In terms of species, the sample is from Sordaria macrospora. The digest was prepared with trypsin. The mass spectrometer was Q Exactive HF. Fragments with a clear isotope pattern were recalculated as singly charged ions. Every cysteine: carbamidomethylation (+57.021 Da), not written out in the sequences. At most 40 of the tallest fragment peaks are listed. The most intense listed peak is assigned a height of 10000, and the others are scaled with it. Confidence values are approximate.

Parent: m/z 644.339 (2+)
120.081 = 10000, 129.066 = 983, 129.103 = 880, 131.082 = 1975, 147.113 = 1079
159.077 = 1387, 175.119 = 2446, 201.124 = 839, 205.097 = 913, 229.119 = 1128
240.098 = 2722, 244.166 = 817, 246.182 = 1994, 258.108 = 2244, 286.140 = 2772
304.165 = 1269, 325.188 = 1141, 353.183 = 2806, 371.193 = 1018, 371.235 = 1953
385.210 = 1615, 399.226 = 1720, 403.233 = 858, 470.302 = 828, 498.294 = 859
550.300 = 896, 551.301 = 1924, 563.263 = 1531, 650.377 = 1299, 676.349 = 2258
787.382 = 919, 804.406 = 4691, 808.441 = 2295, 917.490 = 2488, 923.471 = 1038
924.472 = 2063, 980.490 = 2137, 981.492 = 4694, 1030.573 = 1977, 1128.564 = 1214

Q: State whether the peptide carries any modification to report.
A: No modification to report.

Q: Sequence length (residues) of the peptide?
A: It contains 10 residues.

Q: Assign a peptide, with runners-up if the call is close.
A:
  EQLIQLMQER: secure

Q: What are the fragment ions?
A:
| m/z | ion |
|---|---|
| 804.406 | y6 |
| 353.183 | b3-H2O |
| 240.098 | b2-H2O |
| 917.490 | y7 |
| 175.119 | y1 |
| 676.349 | y5 |
| 258.108 | b2 |
| 1030.573 | y8 |
| 563.263 | y4 |
| 304.165 | y2 |
| 371.193 | b3 |
| 787.382 | y6-NH3 |